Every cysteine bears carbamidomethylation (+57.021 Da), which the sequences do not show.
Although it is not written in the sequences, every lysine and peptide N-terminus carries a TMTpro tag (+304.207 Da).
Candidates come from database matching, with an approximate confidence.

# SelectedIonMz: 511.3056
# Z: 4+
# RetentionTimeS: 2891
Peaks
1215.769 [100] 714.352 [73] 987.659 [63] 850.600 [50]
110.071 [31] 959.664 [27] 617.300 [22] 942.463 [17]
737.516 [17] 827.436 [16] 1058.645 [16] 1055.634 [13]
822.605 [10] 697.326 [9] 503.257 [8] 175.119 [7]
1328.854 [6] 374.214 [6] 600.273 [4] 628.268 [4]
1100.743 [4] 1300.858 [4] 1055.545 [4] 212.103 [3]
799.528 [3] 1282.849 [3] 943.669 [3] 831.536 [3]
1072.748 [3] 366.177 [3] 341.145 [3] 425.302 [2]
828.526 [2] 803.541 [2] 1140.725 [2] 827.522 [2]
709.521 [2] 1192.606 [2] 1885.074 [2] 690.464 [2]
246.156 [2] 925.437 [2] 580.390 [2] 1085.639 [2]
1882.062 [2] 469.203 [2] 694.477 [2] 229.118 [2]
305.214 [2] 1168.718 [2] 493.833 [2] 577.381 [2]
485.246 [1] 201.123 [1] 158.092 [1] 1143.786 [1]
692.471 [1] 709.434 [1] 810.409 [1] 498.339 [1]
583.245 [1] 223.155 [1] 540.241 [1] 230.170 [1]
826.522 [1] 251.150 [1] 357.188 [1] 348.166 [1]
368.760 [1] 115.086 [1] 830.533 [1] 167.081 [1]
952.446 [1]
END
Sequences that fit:
- KIHIDLPNEQAR 0.99
Bonds covered: 11 of 11
Fragment ions:
m/z 175.12: y1 +R
m/z 246.16: y2 +A
m/z 374.21: y3 +Q
m/z 503.26: y4 +E
m/z 617.30: y5 +N
m/z 714.35: y6 +P
m/z 827.44: y7 +L
m/z 942.46: y8 +D
m/z 1055.55: y9 +I
m/z 1192.61: y10 +H
m/z 737.52: b1 +K
m/z 850.60: b2 +I
m/z 987.66: b3 +H
m/z 1100.74: b4 +I
m/z 1215.77: b5 +D
m/z 1328.85: b6 +L
m/z 158.09: y1-NH3
m/z 357.19: y3-NH3
m/z 485.25: y4-H2O
m/z 600.27: y5-NH3
m/z 697.33: y6-NH3
m/z 810.41: y7-NH3
m/z 925.44: y8-NH3
m/z 709.52: a1
m/z 822.61: a2
m/z 959.66: a3
m/z 1072.75: a4
m/z 1300.86: a6
m/z 201.12: int ID-CO
m/z 212.10: int PN
m/z 223.16: int IH-CO
m/z 229.12: int ID
m/z 251.15: int IH
m/z 341.15: int PNE
m/z 366.18: int HID
m/z 469.20: int PNEQ
m/z 540.24: int PNEQA
m/z 110.07: imm(H)
m/z 305.21: intact tag

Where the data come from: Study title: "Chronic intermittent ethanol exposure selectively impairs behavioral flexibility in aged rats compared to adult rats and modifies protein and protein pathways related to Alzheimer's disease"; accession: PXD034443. Species sampled: Rattus norvegicus. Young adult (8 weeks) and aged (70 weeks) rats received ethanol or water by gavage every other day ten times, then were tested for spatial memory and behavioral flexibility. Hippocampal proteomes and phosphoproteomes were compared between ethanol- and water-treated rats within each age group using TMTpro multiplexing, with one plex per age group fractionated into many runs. Proteolytic enzyme: trypsin. Data were collected on Q Exactive HF.